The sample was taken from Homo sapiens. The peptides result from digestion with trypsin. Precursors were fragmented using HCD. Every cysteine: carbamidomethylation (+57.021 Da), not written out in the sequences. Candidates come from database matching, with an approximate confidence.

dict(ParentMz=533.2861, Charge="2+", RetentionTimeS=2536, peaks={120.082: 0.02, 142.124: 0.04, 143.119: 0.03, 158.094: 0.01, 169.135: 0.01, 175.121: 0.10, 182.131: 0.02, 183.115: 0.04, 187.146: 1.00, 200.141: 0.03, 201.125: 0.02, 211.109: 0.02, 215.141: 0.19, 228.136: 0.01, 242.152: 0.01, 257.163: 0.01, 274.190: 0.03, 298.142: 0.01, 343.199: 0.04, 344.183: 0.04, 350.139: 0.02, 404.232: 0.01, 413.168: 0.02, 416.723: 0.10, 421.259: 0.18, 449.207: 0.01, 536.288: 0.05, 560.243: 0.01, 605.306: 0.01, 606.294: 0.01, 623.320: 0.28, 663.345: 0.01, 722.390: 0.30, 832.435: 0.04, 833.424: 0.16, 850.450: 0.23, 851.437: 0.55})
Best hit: TIQ(deam)VSDFVR - 90%; TIQVSDFVR as its M+1 isotope - 5%
A deamidated peptide is hard to tell from a heavier isotope of the unmodified one.
PTMs: deamidation on Q3; Chemical formula: C47H76N12O16; Calculated monoisotopic mass: 1064.5502 Da; Error: +7.0 ppm; From protein: Peptidyl-prolyl cis-trans isomerase FKBP9 (FKBP9, O95302); Protein positions: 162-170; Taxon: Homo sapiens
Annotated peaks (first sequence): 120.082 [imm. F], 158.094 [y1-NH3], 175.121 [y1], 187.146 [a2], 215.141 [b2], 257.163 [y2-NH3], 274.190 [y2], 344.183 [b3], 350.139 [SDF internal], 404.232 [y3-NH3], 421.259 [y3], 449.207 [VSDF internal], 536.288 [y4], 605.306 [y5-H2O], 606.294 [y5-NH3], 623.320 [y5], 722.390 [y6], 833.424 [y7-H2O], 851.437 [y7]